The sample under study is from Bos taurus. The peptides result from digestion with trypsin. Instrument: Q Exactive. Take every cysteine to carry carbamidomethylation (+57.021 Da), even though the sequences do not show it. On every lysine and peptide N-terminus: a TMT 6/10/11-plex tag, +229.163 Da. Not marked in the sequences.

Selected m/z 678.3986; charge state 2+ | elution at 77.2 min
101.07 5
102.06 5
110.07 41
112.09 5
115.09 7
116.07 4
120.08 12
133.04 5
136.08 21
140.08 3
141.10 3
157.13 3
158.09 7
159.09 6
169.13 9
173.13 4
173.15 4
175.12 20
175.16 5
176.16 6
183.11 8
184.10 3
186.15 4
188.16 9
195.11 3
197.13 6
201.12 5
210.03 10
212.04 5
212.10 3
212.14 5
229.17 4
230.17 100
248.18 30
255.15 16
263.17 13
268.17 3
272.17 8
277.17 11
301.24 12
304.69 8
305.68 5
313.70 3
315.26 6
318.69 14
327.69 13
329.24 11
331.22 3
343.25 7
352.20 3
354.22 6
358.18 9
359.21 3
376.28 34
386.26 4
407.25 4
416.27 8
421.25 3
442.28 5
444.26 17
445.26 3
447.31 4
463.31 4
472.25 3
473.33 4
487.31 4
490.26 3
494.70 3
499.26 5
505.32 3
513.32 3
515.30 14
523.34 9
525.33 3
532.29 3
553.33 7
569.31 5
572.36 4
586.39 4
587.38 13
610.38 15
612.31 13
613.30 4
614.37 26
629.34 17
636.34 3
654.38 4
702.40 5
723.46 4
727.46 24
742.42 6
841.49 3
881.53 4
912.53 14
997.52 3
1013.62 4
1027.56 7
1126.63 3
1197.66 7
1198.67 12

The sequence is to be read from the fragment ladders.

The neutral mass calculated from the precursor m/z 678.3986 and charge 2+ is 1354.783 Da.

y series, read from the C-terminus, starting from water plus a proton (19.018):
y1 175.12: +156.10 = R
y2 272.17: +97.05 = P
y4 532.29: +260.12 = a gap that could be L/I + M(+15.99), or P + Y
y5 629.34: +97.05 = P
y6 742.42: +113.08 = L/I
y7 841.49: +99.07 = V
y8 912.53: +71.04 = A
y9 1027.56: +115.03 = D
Going from the last y ion to the whole peptide (MH+): 328.23 = V with the terminal +229.16

b-ion ladder, read starting at the N-terminus, from a single proton (1.007):
b1 329.24: +328.23 = V with the terminal +229.16
b2 444.26: +115.02 = D
b3 515.30: +71.04 = A
b4 614.37: +99.07 = V
b5 727.46: +113.09 = L/I

From these steps alone: VDAVLP<260.12>PR. L = Leu or Ile.

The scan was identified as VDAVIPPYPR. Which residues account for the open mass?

PY weighs 260.116, for the gap of 260.12.
Whole peptide: calculated 1354.781 Da, measured 1354.783.

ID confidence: very high
Annotation:
| m/z | ion |
|---|---|
| 112.09 | immonium R-NH3 |
| 136.08 | immonium Y |
| 158.09 | y1-NH3 |
| 175.12 | y1 |
| 230.17 | whole tag |
| 255.15 | y2-NH3 |
| 272.17 | y2 |
| 301.24 | a1 |
| 329.24 | b1 |
| 358.18 | internal-PPY |
| 416.27 | a2 |
| 421.25 | y7²⁺ |
| 444.26 | b2 |
| 487.31 | a3 |
| 515.30 | b3 |
| 532.29 | y4 |
| 612.31 | y5-NH3 |
| 614.37 | b4 |
| 629.34 | y5 |
| 727.46 | b5 |
| 742.42 | y6 |
| 841.49 | y7 |
| 912.53 | y8 |
| 1027.56 | y9 |